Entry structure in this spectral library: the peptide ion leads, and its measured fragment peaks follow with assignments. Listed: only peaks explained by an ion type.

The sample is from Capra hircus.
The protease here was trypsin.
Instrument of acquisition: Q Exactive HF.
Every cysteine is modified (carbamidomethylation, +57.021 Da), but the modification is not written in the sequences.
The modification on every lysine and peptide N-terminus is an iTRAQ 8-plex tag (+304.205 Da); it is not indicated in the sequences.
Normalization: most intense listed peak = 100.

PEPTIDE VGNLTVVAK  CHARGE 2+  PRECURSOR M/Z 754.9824
[
mz 305.208 abund 54 <intact tag>
mz 376.284 abund 24 <a1+>
mz 404.277 abund 100 <b1+>
mz 451.315 abund 63 <y1+>
mz 461.298 abund 34 <b2+>
mz 522.353 abund 50 <y2+>
mz 575.342 abund 73 <b3+>
mz 621.417 abund 32 <y3+>
mz 688.425 abund 41 <b4+>
mz 720.491 abund 13 <y4+>
mz 771.460 abund 39 <b5-H2O+>
mz 789.477 abund 46 <b5+>
mz 821.538 abund 11 <y5+>
mz 860.544 abund 11 <a6+>
mz 870.530 abund 25 <b6-H2O+>
mz 888.538 abund 54 <b6+>
mz 987.609 abund 33 <b7+>
mz 1058.651 abund 18 <b8+>
mz 1105.676 abund 14 <y8+>
]
Match confidence: 99%

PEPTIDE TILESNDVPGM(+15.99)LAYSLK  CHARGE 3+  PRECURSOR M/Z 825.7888
[
mz 136.075 abund 18 <immonium Y>
mz 155.081 abund 44 <internal PG>
mz 302.116 abund 62 <internal PGM(+15.99)>
mz 406.253 abund 39 <b1+>
mz 415.197 abund 25 <internal PGM(+15.99)L>
mz 451.315 abund 63 <y1+>
mz 519.338 abund 32 <b2+>
mz 564.393 abund 29 <y2+>
mz 632.429 abund 22 <b3+>
mz 651.431 abund 27 <y3+>
mz 761.451 abund 31 <b4+>
mz 814.495 abund 38 <y4+>
mz 885.528 abund 32 <y5+>
mz 1077.555 abund 100 <b7+>
mz 1176.635 abund 27 <b8+>
]
Match confidence: 99%

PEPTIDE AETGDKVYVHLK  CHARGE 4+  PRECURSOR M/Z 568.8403
[
mz 110.071 abund 100 <immonium H>
mz 136.076 abund 38 <immonium Y>
mz 223.156 abund 9 <internal HL-CO>
mz 251.150 abund 8 <internal HL>
mz 305.209 abund 21 <intact tag>
mz 351.232 abund 17 <y3++>
mz 376.246 abund 20 <b1+>
mz 451.315 abund 46 <y1+>
mz 505.289 abund 17 <b2+>
mz 564.399 abund 30 <y2+>
mz 605.348 abund 10 <internal GDK>
mz 605.844 abund 55 <b6++>
mz 655.378 abund 39 <b7++>
mz 701.458 abund 15 <y3+>
mz 736.910 abund 26 <b8++>
mz 778.385 abund 18 <b5+>
mz 786.443 abund 7 <b9++>
]
Match confidence: 99%